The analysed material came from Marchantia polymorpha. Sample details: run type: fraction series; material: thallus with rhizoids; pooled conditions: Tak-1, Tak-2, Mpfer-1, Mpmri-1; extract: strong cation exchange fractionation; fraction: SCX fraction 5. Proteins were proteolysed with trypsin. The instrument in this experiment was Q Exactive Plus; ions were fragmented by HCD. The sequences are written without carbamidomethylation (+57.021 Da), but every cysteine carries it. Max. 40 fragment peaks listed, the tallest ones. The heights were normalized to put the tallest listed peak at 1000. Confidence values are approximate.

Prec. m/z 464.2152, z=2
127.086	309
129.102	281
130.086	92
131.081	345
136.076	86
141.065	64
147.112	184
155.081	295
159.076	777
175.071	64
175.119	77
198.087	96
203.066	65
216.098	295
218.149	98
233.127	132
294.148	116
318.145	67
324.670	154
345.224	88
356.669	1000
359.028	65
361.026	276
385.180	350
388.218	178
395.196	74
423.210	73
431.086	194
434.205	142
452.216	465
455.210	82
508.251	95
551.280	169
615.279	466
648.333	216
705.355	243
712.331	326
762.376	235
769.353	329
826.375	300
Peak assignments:
127.086: internal GP-CO
129.102: y1-H2O
130.086: y1-NH3
131.081: a2
136.076: imm Y
141.065: b2-H2O
147.112: y1
155.081: internal GP
159.076: b2
198.087: b3-H2O
216.098: b3
294.148: y2
318.145: internal GPY
324.670: y6-CH4SO++
356.669: y6++
385.180: y7++
388.218: y4-CH4SO
395.196: y3
434.205: y4-H2O
452.216: y4
455.210: p-H2O++
551.280: y5-CH4SO
615.279: y5
648.333: y6-CH4SO
705.355: y7-CH4SO
712.331: y6
762.376: y8-CH4SO
769.353: y7
826.375: y8
Shortlist:
1) TGGPYGTM[Oxidation]K (prob. 0.99)
Molecular formula: C39H62N10O14S
Precursor mass error: -1.0 ppm
Precursor neutral mass: 926.416 Da